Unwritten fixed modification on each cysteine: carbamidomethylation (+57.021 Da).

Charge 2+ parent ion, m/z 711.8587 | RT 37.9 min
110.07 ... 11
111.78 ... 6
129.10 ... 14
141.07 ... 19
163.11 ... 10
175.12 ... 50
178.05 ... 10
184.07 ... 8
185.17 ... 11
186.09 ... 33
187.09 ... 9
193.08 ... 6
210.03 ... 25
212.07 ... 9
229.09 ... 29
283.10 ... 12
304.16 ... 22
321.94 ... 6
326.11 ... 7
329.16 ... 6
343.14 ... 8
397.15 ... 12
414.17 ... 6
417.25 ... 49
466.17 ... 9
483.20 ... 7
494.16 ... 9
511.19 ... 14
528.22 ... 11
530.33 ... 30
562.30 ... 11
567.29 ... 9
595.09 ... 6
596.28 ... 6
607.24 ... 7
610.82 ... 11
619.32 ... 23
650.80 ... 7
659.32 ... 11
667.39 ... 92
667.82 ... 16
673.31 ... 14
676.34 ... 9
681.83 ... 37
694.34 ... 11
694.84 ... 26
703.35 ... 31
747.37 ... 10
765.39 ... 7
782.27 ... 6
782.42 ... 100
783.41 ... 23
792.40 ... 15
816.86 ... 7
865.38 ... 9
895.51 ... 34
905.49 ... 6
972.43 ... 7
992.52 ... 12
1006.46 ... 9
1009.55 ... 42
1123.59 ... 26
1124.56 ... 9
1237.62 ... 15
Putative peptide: ANNNNIDHLLER - 0.99
Mods: none
Molecular formula: C58H95N21O21
Calculated monoisotopic mass: 1421.7011 Da
Error: +1.2 ppm
Explained intensity: 65%
Bond coverage: 11 of 11
Identified fragments: 782.42 is y6 | 667.39 is y5 | 175.12 is y1 | 417.25 is y3 | 1009.55 is y8 | 895.51 is y7 | 186.09 is b2 | 703.35 is prec-NH3 2+ | 530.33 is y4 | 229.09 is internal-NN | 1123.59 is y9 | 619.32 is y10 2+ | 304.16 is y2 | 667.82 is y11-NH3 2+ | 1237.62 is y10 | 511.19 is b5-NH3 | 992.52 is y8-NH3 | 283.10 is b3-NH3 | 397.15 is b4-NH3 | 562.30 is y9 2+ | 610.82 is y10-NH3 2+ | 110.07 is imm H | 528.22 is b5 | 676.34 is y11 2+ | 1006.46 is b9 | 343.14 is internal-NNN | 765.39 is y6-NH3 | 414.17 is b4

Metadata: Digestion protease: trypsin. Data were collected with HCD fragmentation on Q Exactive.